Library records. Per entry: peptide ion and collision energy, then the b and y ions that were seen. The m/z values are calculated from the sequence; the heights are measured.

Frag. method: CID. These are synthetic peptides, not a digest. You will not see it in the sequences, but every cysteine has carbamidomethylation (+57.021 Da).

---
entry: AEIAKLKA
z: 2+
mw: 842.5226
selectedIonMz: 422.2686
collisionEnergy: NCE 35
mz_array: [201.09, 218.15, 314.17, 322.23, 331.23, 377.74, 385.21, 386.75, 459.33, 513.30, 530.37, 626.39, 643.45, 754.48, 772.49]
intensity_array: [70.0, 4.0, 19.0, 70.0, 9.0, 30.0, 8.0, 46.0, 16.0, 4.0, 64.0, 11.0, 100.0, 3.0, 2.0]
ann: ["b2", "y2", "b3", "y6(2+)", "y3", "b7(2+)", "b4", "y7(2+)", "y4", "b5", "y5", "b6", "y6", "b7", "y7"]

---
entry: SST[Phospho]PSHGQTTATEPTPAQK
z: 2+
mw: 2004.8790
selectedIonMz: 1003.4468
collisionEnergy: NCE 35
mz_array: [346.21, 443.26, 471.75, 482.18, 544.31, 572.80, 618.75, 636.83, 641.36, 677.23, 734.25, 770.40, 777.38, 782.32, 825.91, 830.85, 862.31, 866.36, 871.45, 916.41, 930.39, 942.49, 959.93, 963.36, 1043.54, 1064.40, 1135.44, 1144.58, 1236.49, 1272.64, 1329.66, 1365.53, 1466.72, 1563.63, 1650.81, 1731.72]
intensity_array: [1.0, 25.0, 1.0, 3.0, 3.0, 1.0, 3.0, 2.0, 38.0, 6.0, 40.0, 8.0, 2.0, 4.0, 100.0, 1.0, 6.0, 5.0, 14.0, 4.0, 10.0, 14.0, 6.0, 8.0, 11.0, 2.0, 4.0, 14.0, 2.0, 4.0, 25.0, 19.0, 8.0, 4.0, 2.0, 1.0]
ann: ["y3", "y4", "y9(2+)", "b9(2+)", "y5", "y11(2+)", "b12(2+)", "y12(2+)", "y6", "b6", "b7", "y7", "y15(2+)", "b15(2+)", "y16(2+)", "b16(2+)", "b8", "b17(2+)", "y8", "y17(2+)", "b18(2+)", "y9", "y18(2+)", "b9", "y10", "b10", "b11", "y11", "b12", "y12", "y13", "b13", "y14", "b15", "y16", "b17"]

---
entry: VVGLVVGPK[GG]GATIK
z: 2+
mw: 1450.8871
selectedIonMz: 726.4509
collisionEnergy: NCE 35
mz_array: [256.17, 260.20, 361.24, 369.25, 414.75, 432.28, 443.26, 468.32, 482.30, 489.30, 492.80, 510.81, 542.33, 546.33, 567.39, 598.87, 624.41, 627.38, 676.92, 828.49, 885.52, 963.60, 984.58, 1020.62, 1083.65, 1091.66, 1192.70, 1196.74, 1253.76, 1305.79]
intensity_array: [6.0, 1.0, 2.0, 27.0, 7.0, 1.0, 4.0, 36.0, 1.0, 9.0, 6.0, 3.0, 6.0, 1.0, 25.0, 4.0, 9.0, 25.0, 5.0, 31.0, 100.0, 6.0, 62.0, 2.0, 24.0, 2.0, 2.0, 1.0, 3.0, 3.0]
ann: ["b3", "y2", "y3", "b4", "y7(2+)", "y4", "y8(2+)", "b5", "b9(2+)", "y5", "y9(2+)", "b10(2+)", "y10(2+)", "b11(2+)", "b6", "y11(2+)", "b7", "y12(2+)", "y13(2+)", "y7", "y8", "b9", "y9", "b10", "y10", "b11", "b12", "y11", "y12", "b13"]

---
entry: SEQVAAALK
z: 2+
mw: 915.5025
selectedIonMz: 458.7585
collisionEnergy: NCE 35
mz_array: [147.11, 217.08, 260.20, 331.23, 345.14, 350.72, 402.27, 415.24, 444.21, 473.31, 515.25, 572.38, 586.28, 657.32, 700.44, 770.40]
intensity_array: [6.0, 43.0, 8.0, 12.0, 18.0, 35.0, 18.0, 3.0, 23.0, 40.0, 8.0, 49.0, 6.0, 6.0, 100.0, 13.0]
ann: ["y1", "b2", "y2", "y3", "b3", "y7(2+)", "y4", "y8(2+)", "b4", "y5", "b5", "y6", "b6", "b7", "y7", "b8"]

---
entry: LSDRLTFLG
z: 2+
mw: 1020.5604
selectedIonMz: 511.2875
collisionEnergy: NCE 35
mz_array: [189.12, 201.12, 336.19, 417.23, 437.24, 472.25, 473.77, 585.34, 686.38, 706.42, 821.45, 833.45, 908.48]
intensity_array: [9.0, 2.0, 8.0, 23.0, 4.0, 4.0, 100.0, 7.0, 20.0, 1.0, 4.0, 48.0, 2.0]
ann: ["y2", "b2", "y3", "b7(2+)", "y4", "b4", "b8(2+)", "b5", "b6", "y6", "y7", "b7", "y8"]

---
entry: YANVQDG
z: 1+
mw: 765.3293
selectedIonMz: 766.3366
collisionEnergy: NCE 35
mz_array: [235.11, 319.12, 349.15, 418.19, 448.22, 532.24, 576.28, 691.30]
intensity_array: [4.0, 26.0, 38.0, 13.0, 100.0, 21.0, 78.0, 90.0]
ann: ["b2", "y3", "b3", "y4", "b4", "y5", "b5", "b6"]

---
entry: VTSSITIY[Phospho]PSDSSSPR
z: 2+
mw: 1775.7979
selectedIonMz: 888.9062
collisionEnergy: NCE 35
mz_array: [359.20, 446.24, 488.27, 533.27, 589.32, 594.75, 645.27, 648.29, 701.82, 702.40, 735.33, 745.33, 788.85, 832.38, 839.37, 945.43, 1075.41, 1188.49, 1244.54, 1289.54, 1402.62]
intensity_array: [1.0, 1.0, 6.0, 7.0, 3.0, 1.0, 6.0, 7.0, 2.0, 8.0, 1.0, 3.0, 2.0, 88.0, 3.0, 15.0, 100.0, 25.0, 2.0, 65.0, 3.0]
ann: ["y3", "y4", "b5", "y5", "b6", "y10(2+)", "y11(2+)", "y6", "y12(2+)", "b7", "y7", "y13(2+)", "y14(2+)", "y8", "y15(2+)", "b8", "y9", "y10", "b11", "y11", "y12"]

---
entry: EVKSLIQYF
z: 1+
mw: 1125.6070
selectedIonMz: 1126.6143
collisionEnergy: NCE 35
mz_array: [329.15, 357.21, 444.25, 457.21, 557.33, 570.29, 670.41, 683.38, 770.41, 798.47, 898.50, 961.54, 997.57]
intensity_array: [1.0, 3.0, 5.0, 2.0, 14.0, 16.0, 47.0, 2.0, 11.0, 35.0, 40.0, 100.0, 21.0]
ann: ["y2", "b3", "b4", "y3", "b5", "y4", "b6", "y5", "y6", "b7", "y7", "b8", "y8"]

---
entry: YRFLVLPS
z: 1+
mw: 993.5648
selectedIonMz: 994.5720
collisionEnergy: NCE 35
mz_array: [320.17, 467.24, 580.32, 675.41, 679.39, 792.48, 831.51, 889.53]
intensity_array: [9.0, 7.0, 12.0, 2.0, 41.0, 100.0, 4.0, 28.0]
ann: ["b2", "b3", "b4", "y6", "b5", "b6", "y7", "b7"]

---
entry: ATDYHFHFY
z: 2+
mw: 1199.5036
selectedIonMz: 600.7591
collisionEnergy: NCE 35
mz_array: [182.08, 288.12, 329.15, 375.67, 436.69, 451.18, 457.20, 466.21, 510.22, 514.72, 565.24, 588.24, 613.28, 735.31, 750.34, 872.37, 913.40, 1019.44, 1028.43]
intensity_array: [5.0, 8.0, 45.0, 6.0, 26.0, 6.0, 26.0, 23.0, 100.0, 53.0, 28.0, 24.0, 26.0, 14.0, 30.0, 78.0, 17.0, 7.0, 21.0]
ann: ["y1", "b3", "y2", "y5(2+)", "b7(2+)", "b4", "y6(2+)", "y3", "b8(2+)", "y7(2+)", "y8(2+)", "b5", "y4", "b6", "y5", "b7", "y6", "b8", "y7"]